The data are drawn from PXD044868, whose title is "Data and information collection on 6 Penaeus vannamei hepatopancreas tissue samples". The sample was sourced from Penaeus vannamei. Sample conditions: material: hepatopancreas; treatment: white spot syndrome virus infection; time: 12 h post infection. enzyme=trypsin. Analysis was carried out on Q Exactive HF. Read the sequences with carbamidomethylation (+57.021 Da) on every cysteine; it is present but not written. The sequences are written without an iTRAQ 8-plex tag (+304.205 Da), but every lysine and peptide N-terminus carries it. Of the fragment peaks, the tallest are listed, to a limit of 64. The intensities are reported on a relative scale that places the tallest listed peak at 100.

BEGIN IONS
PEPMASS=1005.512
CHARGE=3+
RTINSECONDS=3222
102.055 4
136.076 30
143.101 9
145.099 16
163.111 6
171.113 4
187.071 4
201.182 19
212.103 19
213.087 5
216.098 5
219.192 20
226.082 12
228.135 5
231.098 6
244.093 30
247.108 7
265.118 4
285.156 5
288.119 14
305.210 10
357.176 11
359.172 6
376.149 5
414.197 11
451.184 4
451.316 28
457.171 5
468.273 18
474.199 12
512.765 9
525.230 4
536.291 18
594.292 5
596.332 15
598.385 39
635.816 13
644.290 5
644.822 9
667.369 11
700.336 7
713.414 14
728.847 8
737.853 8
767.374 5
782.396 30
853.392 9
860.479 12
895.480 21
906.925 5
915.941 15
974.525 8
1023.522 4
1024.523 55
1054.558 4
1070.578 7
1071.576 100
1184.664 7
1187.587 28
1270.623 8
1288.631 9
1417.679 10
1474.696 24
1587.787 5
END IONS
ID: YQADLEYTEGINEIPNFDFK (very high, 99%)
Modifications: only the fixed ones
Intensity explained: 77%
Protein match: Beta-1,3-glucan-binding protein (C7M84_006714, A0A3R7PKG4)
Location: 2027-2046
Taxon: Penaeus vannamei
Measured neutral mass: 3013.514 Da
Residues whose order the peaks leave open: N12-E13
Peaks accounted for:
102.055 → Imm-E
136.076 → Imm-Y
171.113 → int. GI
187.071 → int. AD
212.103 → int. PN
213.087 → int. TE-H2O
216.098 → int. NE-CO
226.082 → int. NE-H2O
228.135 → int. IN
231.098 → int. TE
244.093 → int. NE
247.108 → int. YT-H2O
265.118 → int. YT
285.156 → int. GIN
288.119 → int. TEG
305.210 → tag ion
357.176 → int. INE
359.172 → int. PNF
414.197 → int. EGIN
451.184 → int. YTEG
451.316 → y1
468.273 → b1
474.199 → int. PNFD
536.291 → y6(2+)
596.332 → b2
598.385 → y2
667.369 → b3
713.414 → y3
782.396 → b4
860.479 → y4
895.480 → b5
974.525 → y5
1024.523 → b6
1071.576 → y6
1184.664 → y7
1187.587 → b7
1270.623 → b8-H2O
1288.631 → b8
1417.679 → b9
1474.696 → b10
1587.787 → b11